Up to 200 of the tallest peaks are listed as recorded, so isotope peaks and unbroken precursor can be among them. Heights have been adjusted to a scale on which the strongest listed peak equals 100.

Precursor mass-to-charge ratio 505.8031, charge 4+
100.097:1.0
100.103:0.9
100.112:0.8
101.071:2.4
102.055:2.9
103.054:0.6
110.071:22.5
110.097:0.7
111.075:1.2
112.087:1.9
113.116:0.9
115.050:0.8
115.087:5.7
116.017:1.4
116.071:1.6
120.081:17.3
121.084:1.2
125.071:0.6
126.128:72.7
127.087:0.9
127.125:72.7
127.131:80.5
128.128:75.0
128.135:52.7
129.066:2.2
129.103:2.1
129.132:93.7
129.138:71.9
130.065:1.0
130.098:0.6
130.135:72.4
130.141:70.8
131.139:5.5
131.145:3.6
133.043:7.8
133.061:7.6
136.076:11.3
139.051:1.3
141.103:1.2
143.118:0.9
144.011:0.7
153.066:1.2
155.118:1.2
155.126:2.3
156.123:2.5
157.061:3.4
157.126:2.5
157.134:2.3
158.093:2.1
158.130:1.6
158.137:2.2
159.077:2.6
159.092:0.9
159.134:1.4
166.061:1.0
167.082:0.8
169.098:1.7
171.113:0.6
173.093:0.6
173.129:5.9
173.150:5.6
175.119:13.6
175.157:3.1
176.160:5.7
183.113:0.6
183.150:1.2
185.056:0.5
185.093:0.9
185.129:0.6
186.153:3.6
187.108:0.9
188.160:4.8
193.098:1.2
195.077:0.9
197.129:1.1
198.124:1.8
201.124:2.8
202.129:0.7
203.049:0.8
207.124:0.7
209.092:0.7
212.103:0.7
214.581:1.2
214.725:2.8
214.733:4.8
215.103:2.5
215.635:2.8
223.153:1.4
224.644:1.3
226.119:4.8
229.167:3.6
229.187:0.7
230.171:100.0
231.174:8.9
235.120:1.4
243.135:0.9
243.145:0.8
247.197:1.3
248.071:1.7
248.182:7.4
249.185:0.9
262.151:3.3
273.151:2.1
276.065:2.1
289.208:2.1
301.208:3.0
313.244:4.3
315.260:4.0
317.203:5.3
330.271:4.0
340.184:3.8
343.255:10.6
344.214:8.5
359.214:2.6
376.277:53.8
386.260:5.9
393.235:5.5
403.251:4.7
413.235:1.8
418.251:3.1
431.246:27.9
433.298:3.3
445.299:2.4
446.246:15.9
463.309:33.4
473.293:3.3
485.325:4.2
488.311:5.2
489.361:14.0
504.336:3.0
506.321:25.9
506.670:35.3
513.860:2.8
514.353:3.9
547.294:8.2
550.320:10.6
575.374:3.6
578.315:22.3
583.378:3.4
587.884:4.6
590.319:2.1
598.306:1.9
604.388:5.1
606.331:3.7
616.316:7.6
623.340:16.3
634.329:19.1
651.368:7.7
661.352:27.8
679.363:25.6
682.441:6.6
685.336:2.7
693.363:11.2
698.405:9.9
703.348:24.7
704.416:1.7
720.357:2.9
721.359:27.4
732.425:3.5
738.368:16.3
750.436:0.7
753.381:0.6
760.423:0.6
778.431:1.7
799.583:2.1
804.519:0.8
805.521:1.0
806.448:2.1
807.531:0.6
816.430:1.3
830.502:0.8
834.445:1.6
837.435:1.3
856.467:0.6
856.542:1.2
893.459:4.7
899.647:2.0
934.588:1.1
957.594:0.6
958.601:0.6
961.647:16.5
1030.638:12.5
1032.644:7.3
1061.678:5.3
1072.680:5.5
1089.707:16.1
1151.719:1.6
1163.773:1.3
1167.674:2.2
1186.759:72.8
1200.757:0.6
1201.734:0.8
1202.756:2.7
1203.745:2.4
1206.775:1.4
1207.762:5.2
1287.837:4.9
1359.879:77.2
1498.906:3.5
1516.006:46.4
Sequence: [TMT6plex]-SETSSLPQK[TMT6plex]DLK[TMT6plex]
Chance of being right: 0.99
Other candidates: nothing close
Mods: a TMT 6/10/11-plex tag on the N-terminus, a TMT 6/10/11-plex tag on K9 and a TMT 6/10/11-plex tag on K12
Explained intensity: 58%
Backbone bonds with an ion: 11 of 11
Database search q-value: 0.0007
Organism: Homo sapiens
Peak annotations:
| m/z | ion |
|---|---|
| 101.07 | Imm-Q |
| 102.06 | Imm-E |
| 126.13 | reporter ion |
| 127.13 | reporter ion |
| 127.13 | reporter ion |
| 128.13 | reporter ion |
| 128.14 | reporter ion |
| 129.13 | reporter ion |
| 129.14 | reporter ion |
| 130.14 | reporter ion |
| 130.14 | reporter ion |
| 131.14 | reporter ion |
| 131.15 | reporter ion |
| 230.17 | intact tag |
| 231.17 | intact tag iso1 |
| 289.21 | a1 |
| 317.20 | b1 |
| 376.28 | y1 |
| 418.25 | a2 |
| 446.25 | b2 |
| 489.36 | y2 |
| 547.29 | b3 |
| 583.38 | internal PQK[TMT6plex] |
| 604.39 | y3 |
| 606.33 | a4 |
| 616.32 | b4-H2O |
| 634.33 | b4 |
| 693.36 | a5 |
| 698.41 | internal PQK[TMT6plex]D |
| 703.35 | b5-H2O |
| 721.36 | b5 |
| 806.45 | a6 |
| 816.43 | b6-H2O |
| 834.45 | b6 |
| 961.65 | y4 |
| 1072.68 | y5-NH3 |
| 1089.71 | y5 |
| 1186.76 | y6 |

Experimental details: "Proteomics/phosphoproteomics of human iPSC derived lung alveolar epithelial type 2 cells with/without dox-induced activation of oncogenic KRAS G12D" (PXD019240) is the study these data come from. Organism(s): Homo sapiens. Recorded for this sample: strain: iPSC line with NKX2-1 GFP and SFTPC tdTomato reporters; material: iPSC-derived alveolar epithelial type 2 cells; genotype: doxycycline-inducible KRAS G12D in AAVS1; extract: whole proteome; tmt mix: doxycycline vs vehicle. Protease: trypsin. Data were collected on Q Exactive HF-X. The software merged each recognised isotope cluster into one peak at charge 1.